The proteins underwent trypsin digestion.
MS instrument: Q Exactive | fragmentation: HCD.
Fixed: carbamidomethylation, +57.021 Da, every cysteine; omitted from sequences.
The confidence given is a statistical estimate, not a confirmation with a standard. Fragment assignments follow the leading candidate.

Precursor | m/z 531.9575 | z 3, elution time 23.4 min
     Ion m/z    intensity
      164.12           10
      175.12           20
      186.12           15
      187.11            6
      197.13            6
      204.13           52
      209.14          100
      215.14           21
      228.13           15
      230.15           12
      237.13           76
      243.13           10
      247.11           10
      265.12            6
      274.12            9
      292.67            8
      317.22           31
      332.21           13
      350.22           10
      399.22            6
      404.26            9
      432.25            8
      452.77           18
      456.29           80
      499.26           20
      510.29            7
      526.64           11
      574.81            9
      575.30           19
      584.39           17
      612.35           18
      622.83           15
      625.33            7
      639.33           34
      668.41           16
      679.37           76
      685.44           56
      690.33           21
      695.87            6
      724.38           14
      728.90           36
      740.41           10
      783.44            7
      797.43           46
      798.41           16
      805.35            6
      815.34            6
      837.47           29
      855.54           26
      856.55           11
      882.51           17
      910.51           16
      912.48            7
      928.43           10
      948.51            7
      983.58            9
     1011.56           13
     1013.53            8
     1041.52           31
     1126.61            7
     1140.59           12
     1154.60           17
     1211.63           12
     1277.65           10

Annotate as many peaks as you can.
y2 at 204.13 | y3 at 317.22 | y5 at 575.30 | y6 at 690.33 | y7 at 805.35 | y11^2 at 622.83 | y12^2 at 679.37 | y13^2 at 728.90 | b2 at 237.13 | b3 at 350.22 | b8^2 at 452.77 | b9^2 at 510.29 | b10^2 at 574.81 | b11 at 1277.65 | b11^2 at 639.33 | b12^2 at 695.87 | b13^2 at 724.38 | y2-H2O at 186.12 | y2-NH3 at 187.11 | b3-H2O at 332.21 | a2 at 209.14 | internal EL-CO at 215.14 | internal EL at 243.13

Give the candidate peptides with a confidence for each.
* HVLLAVRN(deam)DEELGK	very high, 98%

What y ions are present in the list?
y2, y3, y5, y6, y7, y11, y12 and y13.

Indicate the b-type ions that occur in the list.
b2, b3, b8, b9, b10, b11, b12 and b13.

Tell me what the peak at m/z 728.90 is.
mz=728.90; ion=y13^2; description=the last 13 residues (VLLAVRNDEELGK), charge 2+

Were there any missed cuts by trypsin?
The number of missed sites is 1: after R7.